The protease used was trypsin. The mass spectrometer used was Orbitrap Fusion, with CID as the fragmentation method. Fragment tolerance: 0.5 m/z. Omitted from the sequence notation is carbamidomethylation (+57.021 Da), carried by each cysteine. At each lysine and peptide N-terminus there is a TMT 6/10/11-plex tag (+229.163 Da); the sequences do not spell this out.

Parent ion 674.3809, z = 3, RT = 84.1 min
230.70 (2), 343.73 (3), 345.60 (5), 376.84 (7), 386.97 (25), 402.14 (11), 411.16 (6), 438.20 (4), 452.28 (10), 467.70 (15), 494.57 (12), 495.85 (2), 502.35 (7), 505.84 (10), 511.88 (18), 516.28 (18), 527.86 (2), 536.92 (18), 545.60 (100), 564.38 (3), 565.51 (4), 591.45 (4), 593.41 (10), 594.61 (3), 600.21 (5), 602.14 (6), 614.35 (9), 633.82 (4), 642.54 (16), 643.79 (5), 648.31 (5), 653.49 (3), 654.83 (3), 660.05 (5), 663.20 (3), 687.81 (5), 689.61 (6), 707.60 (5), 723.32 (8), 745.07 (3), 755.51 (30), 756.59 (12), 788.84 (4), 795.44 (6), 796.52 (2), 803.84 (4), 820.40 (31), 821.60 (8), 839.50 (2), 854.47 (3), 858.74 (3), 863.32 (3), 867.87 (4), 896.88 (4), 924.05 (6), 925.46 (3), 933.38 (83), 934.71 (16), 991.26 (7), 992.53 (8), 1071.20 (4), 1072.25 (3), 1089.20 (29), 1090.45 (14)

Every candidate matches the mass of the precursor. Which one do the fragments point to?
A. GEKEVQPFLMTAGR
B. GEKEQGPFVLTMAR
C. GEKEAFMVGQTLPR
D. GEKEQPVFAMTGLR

Selected: D, GEKEQPVFAMTGLR. Matched b and y ions stand at 9 for A, 12 for B, 5 for C and 15 for D.

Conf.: 99%
Labelled peaks: b(3)-H2O = 755.51, b(5)++ = 516.28, b(3)-H2O iso1 = 756.59, b(7)++ = 614.35, b(9)++ = 723.32, y(7) = 795.44, b(13)++ = 924.05, y(6) = 648.31, y(7) iso1 = 796.52